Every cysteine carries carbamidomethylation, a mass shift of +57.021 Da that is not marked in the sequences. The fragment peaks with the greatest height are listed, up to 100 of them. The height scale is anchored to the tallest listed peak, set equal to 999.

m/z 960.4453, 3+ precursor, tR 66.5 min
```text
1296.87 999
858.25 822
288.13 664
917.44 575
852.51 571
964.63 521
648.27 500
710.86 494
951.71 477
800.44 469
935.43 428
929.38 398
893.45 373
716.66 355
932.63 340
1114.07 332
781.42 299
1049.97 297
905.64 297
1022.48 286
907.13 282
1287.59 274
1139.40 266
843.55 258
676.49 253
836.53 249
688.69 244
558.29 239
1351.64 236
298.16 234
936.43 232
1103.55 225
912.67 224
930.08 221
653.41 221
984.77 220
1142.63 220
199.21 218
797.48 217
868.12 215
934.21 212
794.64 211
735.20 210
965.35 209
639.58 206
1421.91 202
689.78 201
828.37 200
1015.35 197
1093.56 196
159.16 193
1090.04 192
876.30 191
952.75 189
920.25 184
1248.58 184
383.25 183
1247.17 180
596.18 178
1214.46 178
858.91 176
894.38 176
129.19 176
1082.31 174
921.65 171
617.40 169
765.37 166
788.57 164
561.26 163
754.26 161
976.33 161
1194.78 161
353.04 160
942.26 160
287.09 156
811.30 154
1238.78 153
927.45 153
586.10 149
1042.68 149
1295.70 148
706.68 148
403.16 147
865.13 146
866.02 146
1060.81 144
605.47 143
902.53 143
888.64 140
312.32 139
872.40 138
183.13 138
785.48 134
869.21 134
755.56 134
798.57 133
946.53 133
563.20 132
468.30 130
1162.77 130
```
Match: SAQVSEGHDMDHYAADAAAVAQHLDLR as its M+1 isotope [90%]
Modifications: none; Chemical formula: C120H184N38O43S; Calculated monoisotopic mass: 2877.3100 Da; Order not shown by the fragments: S1-A2, S5-D9, M10-Y13, H23-L24, L26-R27
Annotated peaks: {"288.13": "y2", "403.16": "y3", "653.41": "y5", "781.42": "y6", "852.51": "y7", "951.71": "y8", "1022.48": "y9", "1093.56": "y10", "1421.91": "y14", "984.77": "y18++", "1247.17": "y23++", "1296.87": "y24++", "159.16": "b2", "287.09": "b3", "800.44": "b15++", "858.25": "b16++", "893.45": "b17++", "929.38": "b18++", "964.63": "b19++", "1139.40": "b11-H2O or y21++", "952.75": "y8 13C"}

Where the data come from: The sample was taken from Methylorubrum extorquens PA1. Conditions of this sample: strain: PA1; material: bacterial cells. Peptides were produced with trypsin as the protease. Fragmentation by HCD; spectra measured on Orbitrap Fusion. MS2 resolution: low (0.5 m/z tolerance).